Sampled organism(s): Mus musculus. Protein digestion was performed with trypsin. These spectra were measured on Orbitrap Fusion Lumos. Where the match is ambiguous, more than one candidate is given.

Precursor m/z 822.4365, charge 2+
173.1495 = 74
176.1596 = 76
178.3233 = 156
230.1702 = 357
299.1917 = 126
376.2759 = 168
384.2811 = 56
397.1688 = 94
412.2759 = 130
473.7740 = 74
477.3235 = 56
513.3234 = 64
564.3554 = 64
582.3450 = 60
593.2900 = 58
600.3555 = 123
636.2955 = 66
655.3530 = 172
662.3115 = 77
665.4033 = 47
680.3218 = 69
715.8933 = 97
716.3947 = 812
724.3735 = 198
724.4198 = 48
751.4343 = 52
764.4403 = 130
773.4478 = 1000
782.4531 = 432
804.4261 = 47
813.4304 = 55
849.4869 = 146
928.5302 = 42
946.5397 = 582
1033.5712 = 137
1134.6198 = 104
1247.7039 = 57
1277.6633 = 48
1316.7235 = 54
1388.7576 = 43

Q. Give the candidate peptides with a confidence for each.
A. (tmt)-S(ph)ITSPPSTSTK(tmt)
Estimated confidence: 99%

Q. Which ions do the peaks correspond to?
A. 376.2759 y1+ | 477.3235 y2+ | 564.3554 y3+ | 665.4033 y4+ | 849.4869 y6+ | 946.5397 y7+ | 473.7740 y7++ | 1033.5712 y8+ | 1134.6198 y9+ | 1247.7039 y10+ | 397.1688 b1+ | 928.5302 y7-H2O+ | 412.2759 b2-H3PO4+ | 513.3234 b3-H3PO4+ | 593.2900 b3-H2O+ | 600.3555 b4-H3PO4+ | 680.3218 b4-H2O+ | 773.4478 parent-H3PO4++ | 813.4304 parent-H2O++ | 230.1702 whole tag

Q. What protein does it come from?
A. Nuclear factor 1 (Nfix, Q3TYK3), residues 257 to 267.

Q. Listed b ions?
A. b1.

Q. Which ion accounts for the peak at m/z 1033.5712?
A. m/z 1033.5712 is identified as y8+, representing the last 8 residues (SPPSTSTK), charge 1+.

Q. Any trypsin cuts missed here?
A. None were missed.